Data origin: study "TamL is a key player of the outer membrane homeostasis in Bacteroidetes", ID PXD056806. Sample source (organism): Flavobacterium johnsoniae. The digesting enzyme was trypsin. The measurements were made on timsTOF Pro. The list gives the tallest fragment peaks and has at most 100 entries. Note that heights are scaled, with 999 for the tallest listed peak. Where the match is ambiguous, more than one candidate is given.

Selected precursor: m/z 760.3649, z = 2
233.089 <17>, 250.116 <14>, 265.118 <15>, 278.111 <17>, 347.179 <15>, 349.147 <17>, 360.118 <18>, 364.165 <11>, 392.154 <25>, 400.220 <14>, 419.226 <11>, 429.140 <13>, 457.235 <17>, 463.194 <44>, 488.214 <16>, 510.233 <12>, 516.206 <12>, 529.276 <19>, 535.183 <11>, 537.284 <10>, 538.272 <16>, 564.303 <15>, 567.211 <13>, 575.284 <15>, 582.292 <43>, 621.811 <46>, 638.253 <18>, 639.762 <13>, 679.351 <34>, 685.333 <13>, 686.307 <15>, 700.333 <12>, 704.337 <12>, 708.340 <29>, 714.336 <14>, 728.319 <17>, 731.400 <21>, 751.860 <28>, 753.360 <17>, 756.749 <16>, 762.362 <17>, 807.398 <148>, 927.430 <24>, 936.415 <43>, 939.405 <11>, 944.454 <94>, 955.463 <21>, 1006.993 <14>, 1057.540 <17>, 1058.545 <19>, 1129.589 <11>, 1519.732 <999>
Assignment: NYNAIHENFEIR
Estimated probability: 99%
PTMs: none; Elemental formula: C67H98N20O21; Theoretical neutral mass: 1518.7215 Da; Explained intensity: 26%; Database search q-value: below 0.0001; Measured neutral mass: 1518.715 Da
Fragment assignments: 250.12 is a2; 278.11 is b2; 349.15 is int YNA; 364.17 is a3; 392.15 is b3; 400.22 is y3-NH3; 463.19 is b4; 529.28 is y8++; 564.30 is y4; 621.81 is y10++; 751.86 is p-NH3++; 807.40 is y6; 927.43 is y7-NH3; 939.41 is b8-NH3; 944.45 is y7; 1057.54 is y8; 1058.55 is y8 13C